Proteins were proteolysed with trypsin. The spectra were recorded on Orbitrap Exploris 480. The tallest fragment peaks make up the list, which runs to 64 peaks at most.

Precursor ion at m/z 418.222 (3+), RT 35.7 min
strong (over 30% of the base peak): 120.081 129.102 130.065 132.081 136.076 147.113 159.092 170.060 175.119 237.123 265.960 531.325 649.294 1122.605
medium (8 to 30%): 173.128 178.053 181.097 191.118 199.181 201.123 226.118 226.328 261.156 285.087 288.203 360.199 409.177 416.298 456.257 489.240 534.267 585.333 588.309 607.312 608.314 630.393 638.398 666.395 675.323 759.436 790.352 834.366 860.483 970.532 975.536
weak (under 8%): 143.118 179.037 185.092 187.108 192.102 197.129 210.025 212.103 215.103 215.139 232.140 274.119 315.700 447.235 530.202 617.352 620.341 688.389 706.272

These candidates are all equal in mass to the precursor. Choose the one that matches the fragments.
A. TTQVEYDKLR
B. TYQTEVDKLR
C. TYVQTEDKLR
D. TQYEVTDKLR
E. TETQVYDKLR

B, i.e. TYQTEVDKLR. The b and y ion matches total 4 for A, 8 for B, 4 for C, 5 for D and 4 for E.

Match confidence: almost certain, 99%
Fragment ions: 136.08 is imm(Y); 175.12 is y1; 237.12 is a2; 288.20 is y2; 315.70 is y5^2; 416.30 is y3; 531.33 is y4; 630.39 is y5; 759.44 is y6; 860.48 is y7; 970.53 is y8-18